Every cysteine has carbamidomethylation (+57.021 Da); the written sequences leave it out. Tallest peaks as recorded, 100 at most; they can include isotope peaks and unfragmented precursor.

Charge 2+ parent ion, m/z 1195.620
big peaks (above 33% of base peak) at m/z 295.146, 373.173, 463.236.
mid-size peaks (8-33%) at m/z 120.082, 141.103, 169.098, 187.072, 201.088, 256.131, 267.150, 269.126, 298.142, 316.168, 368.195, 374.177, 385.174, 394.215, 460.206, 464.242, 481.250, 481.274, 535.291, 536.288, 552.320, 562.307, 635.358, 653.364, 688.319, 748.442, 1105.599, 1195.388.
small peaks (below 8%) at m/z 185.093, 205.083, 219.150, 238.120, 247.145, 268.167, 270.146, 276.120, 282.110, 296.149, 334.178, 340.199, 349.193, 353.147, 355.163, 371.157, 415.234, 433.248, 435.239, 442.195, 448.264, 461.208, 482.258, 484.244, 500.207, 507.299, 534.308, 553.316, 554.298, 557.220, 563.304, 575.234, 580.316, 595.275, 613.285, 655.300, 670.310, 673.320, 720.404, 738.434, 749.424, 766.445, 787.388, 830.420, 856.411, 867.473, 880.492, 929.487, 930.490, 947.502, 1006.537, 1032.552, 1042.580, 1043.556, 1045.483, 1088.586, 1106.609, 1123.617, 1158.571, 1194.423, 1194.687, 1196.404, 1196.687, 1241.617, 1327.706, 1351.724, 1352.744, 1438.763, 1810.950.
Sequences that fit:
1) FFVSVPGNVLATLNGSVLDSPAEG (confidence 99%)
Mods: none; Chemical formula: C108H168N26O35; Calculated mass: 2389.2165 Da; Source protein: C-Jun-amino-terminal kinase-interacting protein 3 (MAPK8IP3, Q9UPT6); Protein positions: 1241-1264; Protein's organism: Homo sapiens; Precursor neutral mass: 2389.225 Da
Assignments:
- imm(F), 120.082
- int(PA-CO), 141.103
- int(PA), 169.098
- int(SP), 185.093
- y2-H2O, 187.072
- int(AE), 201.088
- y2, 205.083
- int(FV-CO), 219.150
- int(SPA-H2O), 238.120
- int(FV), 247.145
- int(SPA), 256.131
- a2, 267.150
- int(PGN), 269.126
- y3, 276.120
- b2, 295.146
- b2 iso1, 296.149
- int(PAE), 298.142
- int(FVS-H2O), 316.168
- int(FVS), 334.178
- y4-H2O, 355.163
- int(VPGN), 368.195
- int(DSPA), 371.157
- y4, 373.173
- y4 iso1, 374.177
- int(SPAE), 385.174
- b3, 394.215
- int(FVSV), 433.248
- y5-H2O, 442.195
- y5, 460.206
- y5 iso1, 461.208
- b4-H2O, 463.236
- b4-H2O iso1, 464.242
- b4, 481.250
- b4 iso1, 482.258
- a5, 552.320
- y6-H2O, 557.220
- b5-H2O, 562.307
- y6, 575.234
- b5, 580.316
- y7-H2O, 670.310
- y7, 688.319
- y8, 787.388
- b8-H2O, 830.420
- y9-H2O, 856.411
- b9-H2O, 929.487
- b9-H2O iso1, 930.490
- b9, 947.502
- b10-H2O, 1042.580
- b10-NH3, 1043.556
- y11, 1045.483
- y12, 1158.571
- y13-H2O, 1241.617

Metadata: The specimen is from Homo sapiens. Ions fragmented via HCD.